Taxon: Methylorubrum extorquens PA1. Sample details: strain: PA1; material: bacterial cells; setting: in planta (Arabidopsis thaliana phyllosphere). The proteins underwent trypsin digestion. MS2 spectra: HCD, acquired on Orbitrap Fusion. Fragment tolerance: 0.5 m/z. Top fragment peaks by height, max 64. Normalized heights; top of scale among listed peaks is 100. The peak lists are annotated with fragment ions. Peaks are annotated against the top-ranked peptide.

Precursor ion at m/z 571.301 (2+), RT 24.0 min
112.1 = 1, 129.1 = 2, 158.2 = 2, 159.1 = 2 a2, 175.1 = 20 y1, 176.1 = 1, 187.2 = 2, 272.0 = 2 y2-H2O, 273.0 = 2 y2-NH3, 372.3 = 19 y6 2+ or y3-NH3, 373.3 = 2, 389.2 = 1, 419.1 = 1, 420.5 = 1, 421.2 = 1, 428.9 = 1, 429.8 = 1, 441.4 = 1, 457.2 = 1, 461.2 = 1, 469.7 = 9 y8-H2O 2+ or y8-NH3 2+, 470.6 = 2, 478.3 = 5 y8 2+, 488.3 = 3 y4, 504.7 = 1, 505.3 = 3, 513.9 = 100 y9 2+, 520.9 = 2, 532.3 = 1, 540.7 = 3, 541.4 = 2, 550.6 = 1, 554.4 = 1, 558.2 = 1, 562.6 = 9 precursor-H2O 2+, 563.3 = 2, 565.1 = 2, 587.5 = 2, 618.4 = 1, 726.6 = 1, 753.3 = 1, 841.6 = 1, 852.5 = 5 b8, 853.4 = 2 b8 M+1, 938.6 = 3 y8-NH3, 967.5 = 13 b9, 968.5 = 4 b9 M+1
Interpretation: DAPDRVVVDR
Conf.: 99%
Formula: C47H80N16O17; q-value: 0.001; Residues the ladder does not order: P3-V6